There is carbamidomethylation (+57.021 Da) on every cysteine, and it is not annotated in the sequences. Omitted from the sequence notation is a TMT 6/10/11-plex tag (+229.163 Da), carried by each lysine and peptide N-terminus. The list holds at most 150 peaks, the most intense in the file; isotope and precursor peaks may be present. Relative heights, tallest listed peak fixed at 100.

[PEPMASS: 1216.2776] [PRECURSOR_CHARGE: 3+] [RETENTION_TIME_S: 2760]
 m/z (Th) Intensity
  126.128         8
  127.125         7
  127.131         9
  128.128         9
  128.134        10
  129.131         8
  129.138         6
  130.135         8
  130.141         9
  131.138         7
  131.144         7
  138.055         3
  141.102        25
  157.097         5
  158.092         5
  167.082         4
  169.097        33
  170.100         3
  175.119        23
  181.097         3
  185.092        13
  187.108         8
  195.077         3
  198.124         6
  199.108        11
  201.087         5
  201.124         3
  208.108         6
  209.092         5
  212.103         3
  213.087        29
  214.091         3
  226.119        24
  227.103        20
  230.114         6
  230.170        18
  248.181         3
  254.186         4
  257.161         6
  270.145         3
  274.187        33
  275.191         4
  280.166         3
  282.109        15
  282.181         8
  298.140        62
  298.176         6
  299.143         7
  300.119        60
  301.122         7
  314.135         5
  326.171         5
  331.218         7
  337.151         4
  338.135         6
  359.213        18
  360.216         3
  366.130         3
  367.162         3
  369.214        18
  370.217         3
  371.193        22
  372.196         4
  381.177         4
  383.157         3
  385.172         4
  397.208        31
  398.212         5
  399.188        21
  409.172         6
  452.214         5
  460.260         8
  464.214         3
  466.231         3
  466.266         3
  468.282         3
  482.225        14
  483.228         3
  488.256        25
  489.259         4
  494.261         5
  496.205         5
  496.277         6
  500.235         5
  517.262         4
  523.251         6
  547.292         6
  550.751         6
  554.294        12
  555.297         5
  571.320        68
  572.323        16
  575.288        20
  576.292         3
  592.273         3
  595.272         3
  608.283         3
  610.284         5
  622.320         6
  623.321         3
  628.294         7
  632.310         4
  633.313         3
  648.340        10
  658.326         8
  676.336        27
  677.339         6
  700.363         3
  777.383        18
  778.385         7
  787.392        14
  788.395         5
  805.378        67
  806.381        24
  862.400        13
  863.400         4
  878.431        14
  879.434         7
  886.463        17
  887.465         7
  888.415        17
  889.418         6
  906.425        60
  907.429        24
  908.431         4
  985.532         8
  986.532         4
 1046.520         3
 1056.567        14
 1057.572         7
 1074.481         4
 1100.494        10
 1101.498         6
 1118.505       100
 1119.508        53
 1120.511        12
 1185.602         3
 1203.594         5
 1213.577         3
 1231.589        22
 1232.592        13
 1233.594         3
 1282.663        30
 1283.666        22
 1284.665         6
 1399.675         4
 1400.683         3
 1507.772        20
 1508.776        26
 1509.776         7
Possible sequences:
1. EESTETPDIPAIPSDVTQPQPEAVVSEPAEVR (confidence 99%)
PTMs: only the fixed ones
Monoisotopic mass: 3645.8100 Da
Explained intensity: 91%
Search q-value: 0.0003
Order not fixed by the main ion series: P7-D8, P10-A11, I12-Q18, P19-Q20, P28-E30
Ions assigned:
tag reporter 126.128
tag reporter 127.125
tag reporter 127.131
tag reporter 128.128
tag reporter 128.134
tag reporter 129.131
tag reporter 129.138
tag reporter 130.135
tag reporter 130.141
tag reporter 131.138
tag reporter 131.144
int PA-CO 141.102
int PS-CO 157.097
y(1)-NH3 158.092
int PS-H2O 167.082
int PA 169.097
int PA isotope 170.100
y(1) 175.119
int TP-H2O 181.097
int PS 185.092
int VS 187.108
int QP-CO 198.124
int TP 199.108
int EA 201.087
int VT 201.124
int PE-H2O 209.092
int TQ-H2O 212.103
int PD 213.087
int PD isotope 214.091
int QP 226.119
int PE 227.103
int TQ 230.114
cleaved tag 230.170
y(2)-NH3 257.161
y(2) 274.187
y(2) isotope 275.191
int IPS-H2O 280.166
int PSD-H2O 282.109
int IPA 282.181
int PEA 298.140
int IPS 298.176
int PEA isotope 299.143
int PSD 300.119
int PSD isotope 301.122
int TPD 314.135
int PDI 326.171
a(1) 331.218
b(1) 359.213
b(1) isotope 360.216
int AIPS 369.214
int AIPS isotope 370.217
int SEPA 385.172
int DIPA 397.208
int DIPA isotope 398.212
int PSDV 399.188
int PQPE 452.214
a(2) 460.260
int PAIPS 466.266
b(2) 488.256
b(2) isotope 489.259
int PDIPA 494.261
int PEAVV 496.277
int PSDVT 500.235
int PQPEA 523.251
a(3) 547.292
y(5)-NH3 554.294
y(5)-NH3 isotope 555.297
y(5) 571.320
y(5) isotope 572.323
b(3) 575.288
b(3) isotope 576.292
int PQPEAV 622.320
int PQPEAV isotope 623.321
int PSDVTQ 628.294
a(4) 648.340
b(4)-H2O 658.326
b(4) 676.336
b(4) isotope 677.339
y(6) 700.363
a(5) 777.383
a(5) isotope 778.385
y(7) 787.392
y(7) isotope 788.395
b(5) 805.378
b(5) isotope 806.381
a(6) 878.431
a(6) isotope 879.434
y(8) 886.463
y(8) isotope 887.465
b(6)-H2O 888.415
b(6)-H2O isotope 889.418
b(6) 906.425
b(6) isotope 907.429
b(6) 2nd isotope 908.431
y(9) 985.532
y(9) isotope 986.532
y(10) 1056.567
y(10) isotope 1057.572
b(8)-H2O 1100.494
b(8)-H2O isotope 1101.498
b(8) 1118.505
b(8) isotope 1119.508
b(8) 2nd isotope 1120.511
y(11) 1185.602
a(9) 1203.594
b(9)-H2O 1213.577
b(9) 1231.589
b(9) isotope 1232.592
b(9) 2nd isotope 1233.594
y(12) 1282.663
y(12) isotope 1283.666
y(12) 2nd isotope 1284.665
b(11) 1399.675
b(11) isotope 1400.683
y(14) 1507.772
y(14) isotope 1508.776
y(14) 2nd isotope 1509.776

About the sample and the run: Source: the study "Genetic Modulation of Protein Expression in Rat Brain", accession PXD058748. The sample was obtained from Rattus norvegicus. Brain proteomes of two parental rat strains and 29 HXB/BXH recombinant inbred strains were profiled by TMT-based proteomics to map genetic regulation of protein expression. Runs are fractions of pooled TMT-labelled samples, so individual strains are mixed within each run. The sample: material: whole brain. Protease used: trypsin. Fragmentation by HCD; spectra measured on Orbitrap Fusion.